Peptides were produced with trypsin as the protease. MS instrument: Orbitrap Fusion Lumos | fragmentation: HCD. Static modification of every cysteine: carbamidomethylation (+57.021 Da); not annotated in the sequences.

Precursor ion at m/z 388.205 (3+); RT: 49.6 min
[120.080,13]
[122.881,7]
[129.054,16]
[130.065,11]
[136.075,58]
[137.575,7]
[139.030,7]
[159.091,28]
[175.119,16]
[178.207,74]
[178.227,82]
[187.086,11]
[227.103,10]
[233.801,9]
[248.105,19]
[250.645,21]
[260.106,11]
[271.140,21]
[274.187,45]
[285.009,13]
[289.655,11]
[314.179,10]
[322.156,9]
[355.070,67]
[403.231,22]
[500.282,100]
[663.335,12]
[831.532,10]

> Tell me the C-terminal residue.
Arginine, i.e. R.

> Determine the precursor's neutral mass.
Take the m/z, subtract 1.00728, multiply what remains by 3, and you get 1161.593 Da.

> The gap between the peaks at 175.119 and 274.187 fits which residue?
That is a gap of 99.068, so it matches valine (V) (residue mass 99.068).

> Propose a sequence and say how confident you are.
- AK[+114.0429]WYPEVR [0.99]

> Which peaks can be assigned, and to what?
y1 175.119 | y2 274.187 | y3 403.231 | y4 500.282 | y4++ 250.645 | b2 314.179 | internal PE 227.103 | imm Y 136.075 | imm W 159.091